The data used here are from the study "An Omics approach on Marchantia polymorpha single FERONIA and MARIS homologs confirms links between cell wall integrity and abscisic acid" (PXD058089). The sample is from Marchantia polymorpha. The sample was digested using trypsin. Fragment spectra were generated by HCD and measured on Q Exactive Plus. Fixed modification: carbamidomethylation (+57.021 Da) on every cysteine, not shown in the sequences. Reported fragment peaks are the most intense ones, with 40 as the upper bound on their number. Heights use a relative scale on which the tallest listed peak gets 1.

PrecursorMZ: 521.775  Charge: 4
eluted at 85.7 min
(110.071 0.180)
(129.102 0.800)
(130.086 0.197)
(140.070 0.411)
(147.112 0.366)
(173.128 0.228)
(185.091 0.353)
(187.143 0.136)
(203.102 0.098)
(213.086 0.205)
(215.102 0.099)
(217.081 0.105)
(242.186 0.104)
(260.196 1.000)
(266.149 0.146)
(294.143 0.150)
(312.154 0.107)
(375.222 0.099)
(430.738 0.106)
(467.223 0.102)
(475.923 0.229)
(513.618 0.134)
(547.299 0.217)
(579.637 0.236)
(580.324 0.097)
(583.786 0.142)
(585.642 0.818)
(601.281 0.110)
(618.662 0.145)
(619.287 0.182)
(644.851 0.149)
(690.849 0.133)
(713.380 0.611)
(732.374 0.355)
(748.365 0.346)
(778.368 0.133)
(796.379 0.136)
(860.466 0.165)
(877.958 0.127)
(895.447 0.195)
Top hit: ETVDTIHETVVKLEDDLK (99%)
Modifications: none
Calculated mass: 2083.0685 Da
Share of listed intensity explained: 74%
Backbone bonds with an ion: 13 of 17
Measured neutral mass: 2083.071 Da
Order not fixed by the main ion series: E1-T2, T9-V11, E14-D15
Peak identities: {"147.112": "y1", "260.196": "y2", "375.222": "y3", "619.287": "y5", "732.374": "y6", "860.466": "y7", "430.738": "y7 2+", "580.324": "y10 2+", "644.851": "y11 2+", "713.380": "y12 2+", "475.923": "y12 3+", "513.618": "y13 3+", "547.299": "y14 3+", "877.958": "y15 2+", "585.642": "y15 3+", "618.662": "y16 3+", "796.379": "b7", "129.102": "y1-H2O", "130.086": "y1-NH3", "242.186": "y2-H2O", "601.281": "y5-H2O", "213.086": "b2-H2O", "312.154": "b3-H2O", "778.368": "b7-H2O", "203.102": "a2", "215.102": "int(VD)", "217.081": "int(DT)", "467.223": "int(DTIH)", "110.071": "imm(H)"}